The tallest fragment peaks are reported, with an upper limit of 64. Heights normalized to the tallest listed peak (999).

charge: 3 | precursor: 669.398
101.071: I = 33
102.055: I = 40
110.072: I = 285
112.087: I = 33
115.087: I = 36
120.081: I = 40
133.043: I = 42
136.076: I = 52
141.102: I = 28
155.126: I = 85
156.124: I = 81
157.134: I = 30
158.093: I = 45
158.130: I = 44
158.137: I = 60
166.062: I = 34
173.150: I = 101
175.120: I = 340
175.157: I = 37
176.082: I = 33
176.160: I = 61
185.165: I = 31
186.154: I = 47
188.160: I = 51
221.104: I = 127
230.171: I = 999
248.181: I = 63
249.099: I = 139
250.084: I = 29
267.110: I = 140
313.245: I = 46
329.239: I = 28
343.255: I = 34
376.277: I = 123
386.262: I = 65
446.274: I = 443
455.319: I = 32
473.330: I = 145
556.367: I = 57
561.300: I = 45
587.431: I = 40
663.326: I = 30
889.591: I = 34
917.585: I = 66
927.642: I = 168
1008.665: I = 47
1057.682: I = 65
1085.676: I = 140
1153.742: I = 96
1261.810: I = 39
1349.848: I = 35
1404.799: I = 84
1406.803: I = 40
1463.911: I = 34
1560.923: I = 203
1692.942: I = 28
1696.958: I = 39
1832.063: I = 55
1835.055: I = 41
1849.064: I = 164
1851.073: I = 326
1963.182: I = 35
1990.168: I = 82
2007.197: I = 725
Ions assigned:
- y1, 175.12
- y4, 446.27
- y5, 561.30
- b1, 587.43
- b4, 1261.81
- b7, 1560.92
- b10, 1832.06
- y1-NH3, 158.09
- imm R-NH3, 112.09
- whole tag, 230.17
Rank 1: (tmt)-K(tmt)MWK(tmt)SPN(deam)GTIR
Confidence in the match: high, 98%
Modified residues: a TMT 6/10/11-plex tag on the N-terminus, a TMT 6/10/11-plex tag on K1, a TMT 6/10/11-plex tag on K4 and deamidation on N7 | Elemental formula: C82[13C]12H155N20[15N]3O22S | Explained intensity: 33% | Backbone bonds with an ion: 5 of 10 | Order not shown by the fragments: M2-K4, S5-P6, G8-I10

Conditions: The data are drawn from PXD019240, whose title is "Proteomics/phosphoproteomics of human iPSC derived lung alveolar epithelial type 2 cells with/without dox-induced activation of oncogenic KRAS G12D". Sample organism: Homo sapiens. Conditions of this sample: strain: iPSC line with NKX2-1 GFP and SFTPC tdTomato reporters; material: iPSC-derived alveolar epithelial type 2 cells; genotype: doxycycline-inducible KRAS G12D in AAVS1; extract: whole proteome; tmt mix: doxycycline vs vehicle. Cleaved with trypsin. The experiment used Q Exactive HF-X as its mass spectrometer. Note that fragments of known charge are reported as if singly charged.